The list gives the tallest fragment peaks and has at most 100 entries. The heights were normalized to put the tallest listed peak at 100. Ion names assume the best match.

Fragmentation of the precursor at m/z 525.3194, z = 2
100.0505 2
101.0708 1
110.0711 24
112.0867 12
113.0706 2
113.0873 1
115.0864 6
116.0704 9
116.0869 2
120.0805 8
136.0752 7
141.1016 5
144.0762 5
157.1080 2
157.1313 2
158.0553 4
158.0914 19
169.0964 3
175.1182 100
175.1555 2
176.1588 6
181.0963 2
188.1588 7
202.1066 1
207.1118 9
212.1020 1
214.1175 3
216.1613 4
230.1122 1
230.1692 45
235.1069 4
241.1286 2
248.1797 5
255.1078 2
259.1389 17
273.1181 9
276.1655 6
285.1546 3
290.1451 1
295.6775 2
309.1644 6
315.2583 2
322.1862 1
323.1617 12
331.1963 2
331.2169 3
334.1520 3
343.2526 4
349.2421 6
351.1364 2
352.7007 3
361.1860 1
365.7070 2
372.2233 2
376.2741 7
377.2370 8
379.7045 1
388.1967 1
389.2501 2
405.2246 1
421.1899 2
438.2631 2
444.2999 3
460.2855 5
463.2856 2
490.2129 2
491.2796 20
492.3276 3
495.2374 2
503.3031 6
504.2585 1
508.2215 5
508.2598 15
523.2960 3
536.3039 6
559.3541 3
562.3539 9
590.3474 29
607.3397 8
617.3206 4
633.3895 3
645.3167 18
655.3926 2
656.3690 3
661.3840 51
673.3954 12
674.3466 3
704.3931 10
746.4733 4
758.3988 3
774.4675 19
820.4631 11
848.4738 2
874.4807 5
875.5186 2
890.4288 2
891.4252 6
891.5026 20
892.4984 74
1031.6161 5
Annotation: 175.1182 y1 +R | 276.1655 y2 +T | 389.2501 y3 +I | 460.2855 y4 +A | 559.3541 y5 +V | 673.3954 y6 +N | 377.2370 b1 +(+229.16)-F | 491.2796 b2 +N | 590.3474 b3 +V | 661.3840 b4 +A | 774.4675 b5 +I | 875.5186 b6 +T | 157.1080 y1-H2O | 158.0914 y1-NH3 | 259.1389 y2-NH3 | 372.2233 y3-NH3 | 656.3690 y6-NH3 | 349.2421 a1 | 463.2856 a2 | 562.3539 a3 | 633.3895 a4 | 746.4733 a5 | 214.1175 int. NV | 285.1546 int. NVA | 112.0867 immonium R-NH3 | 120.0805 immonium F | 230.1692 whole tag
Candidates: {"(+229.16)-FNVAITR": "99%"}
Calculated monoisotopic mass: 1048.6232 Da | Precursor error: +1.0 ppm | Intensity explained: 49% | Bonds covered: 6 of 6 | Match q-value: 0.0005 | Protein: RNA helicase (NEMVEDRAFT_v1g191975, A7SP82) | Protein positions: 464-470

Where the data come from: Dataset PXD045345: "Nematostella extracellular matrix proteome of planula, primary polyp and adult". Sample: Nematostella vectensis. The sample: material: decellularized mesoglea (extracellular matrix). Peptides were produced with trypsin as the protease. Data were collected on Q Exactive.